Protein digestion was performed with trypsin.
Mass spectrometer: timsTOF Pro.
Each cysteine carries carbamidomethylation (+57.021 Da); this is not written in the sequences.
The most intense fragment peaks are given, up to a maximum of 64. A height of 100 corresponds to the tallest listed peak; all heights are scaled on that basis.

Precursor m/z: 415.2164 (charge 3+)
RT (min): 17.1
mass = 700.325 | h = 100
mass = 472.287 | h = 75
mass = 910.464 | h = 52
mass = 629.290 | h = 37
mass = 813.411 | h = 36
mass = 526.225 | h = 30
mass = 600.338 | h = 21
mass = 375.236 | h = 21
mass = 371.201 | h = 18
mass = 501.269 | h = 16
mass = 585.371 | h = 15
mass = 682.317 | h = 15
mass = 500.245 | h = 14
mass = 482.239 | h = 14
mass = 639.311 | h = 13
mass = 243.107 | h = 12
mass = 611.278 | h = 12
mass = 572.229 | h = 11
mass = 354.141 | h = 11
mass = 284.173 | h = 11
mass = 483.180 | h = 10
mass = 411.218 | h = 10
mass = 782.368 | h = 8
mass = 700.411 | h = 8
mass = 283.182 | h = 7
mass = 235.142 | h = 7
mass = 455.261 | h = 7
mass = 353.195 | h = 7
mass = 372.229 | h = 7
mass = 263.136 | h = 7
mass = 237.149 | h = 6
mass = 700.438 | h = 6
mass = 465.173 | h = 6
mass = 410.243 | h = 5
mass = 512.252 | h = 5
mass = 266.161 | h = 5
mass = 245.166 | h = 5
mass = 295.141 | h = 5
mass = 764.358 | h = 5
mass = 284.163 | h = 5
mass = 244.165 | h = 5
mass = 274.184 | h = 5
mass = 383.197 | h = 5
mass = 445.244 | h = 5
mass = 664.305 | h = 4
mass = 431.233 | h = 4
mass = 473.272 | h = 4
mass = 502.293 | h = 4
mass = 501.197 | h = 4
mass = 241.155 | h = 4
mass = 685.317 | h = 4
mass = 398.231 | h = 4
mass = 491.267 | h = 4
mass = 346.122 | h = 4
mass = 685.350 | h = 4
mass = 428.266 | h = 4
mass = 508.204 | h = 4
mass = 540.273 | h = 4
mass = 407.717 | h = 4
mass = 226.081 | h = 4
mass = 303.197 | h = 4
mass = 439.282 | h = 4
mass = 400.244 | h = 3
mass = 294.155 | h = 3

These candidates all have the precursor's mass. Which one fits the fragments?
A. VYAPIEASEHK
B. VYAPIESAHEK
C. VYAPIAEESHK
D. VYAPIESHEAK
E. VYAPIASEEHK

Option C.

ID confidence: confident, 99%
Annotated peaks: 235.142 -> a(2) | 263.136 -> b(2) | 266.161 -> y(2)-H2O | 284.173 -> y(2) | 346.122 -> int(EES) | 353.195 -> y(3)-H2O | 354.141 -> int(ESH) | 371.201 -> y(3) | 431.233 -> b(4) | 445.244 -> int(YAPI) | 482.239 -> y(4)-H2O | 500.245 -> y(4) | 611.278 -> y(5)-H2O | 629.290 -> y(5) | 682.317 -> y(6)-H2O | 700.325 -> y(6) | 813.411 -> y(7) | 910.464 -> y(8)